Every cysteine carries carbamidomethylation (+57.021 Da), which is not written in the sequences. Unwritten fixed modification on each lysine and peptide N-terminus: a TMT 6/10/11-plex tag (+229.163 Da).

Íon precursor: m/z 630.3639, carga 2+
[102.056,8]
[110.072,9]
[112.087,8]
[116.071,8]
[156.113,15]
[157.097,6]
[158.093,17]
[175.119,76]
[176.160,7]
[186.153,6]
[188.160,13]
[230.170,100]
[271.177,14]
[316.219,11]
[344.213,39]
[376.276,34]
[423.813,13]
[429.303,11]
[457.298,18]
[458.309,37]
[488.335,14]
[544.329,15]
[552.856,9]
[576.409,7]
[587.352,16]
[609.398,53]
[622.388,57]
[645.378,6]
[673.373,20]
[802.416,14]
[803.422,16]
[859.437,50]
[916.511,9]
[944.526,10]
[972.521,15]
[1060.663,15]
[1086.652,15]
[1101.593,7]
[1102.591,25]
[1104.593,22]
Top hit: NLSEEGLLR
Certainty: confident
Mods: only the fixed ones; Formula: C51[13C]4H95N14[15N]O18; Calculated mass: 1258.7084 Da; Matched intensity: 60%; Backbone bonds with an ion: 8 of 8
Fragment ions:
ion	m/z
imm(E)	102.056
imm(R-NH3)	112.087
y1-NH3	158.093
y1	175.119
cleaved tag	230.170
y2-NH3	271.177
a1	316.219
b1	344.213
a2	429.303
b2	457.298
y4	458.309
b3	544.329
y5	587.352
a4	645.378
b4	673.373
b5	802.416
y7	803.422
b6	859.437
y8	916.511
a7	944.526
b7	972.521

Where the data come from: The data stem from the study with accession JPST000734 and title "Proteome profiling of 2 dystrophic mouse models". The analysed material came from Mus musculus. Experimental condition: strain: C57BL/6 background; material: tibialis anterior muscle; health: mixed: healthy and Duchenne muscular dystrophy models; multiplexed genotypes: wild type, mdx, mdx52 (3 mice each); fraction: IEF fraction 49. Digestion: trypsin. For these measurements the instrument was Q Exactive and fragmentation was done by HCD.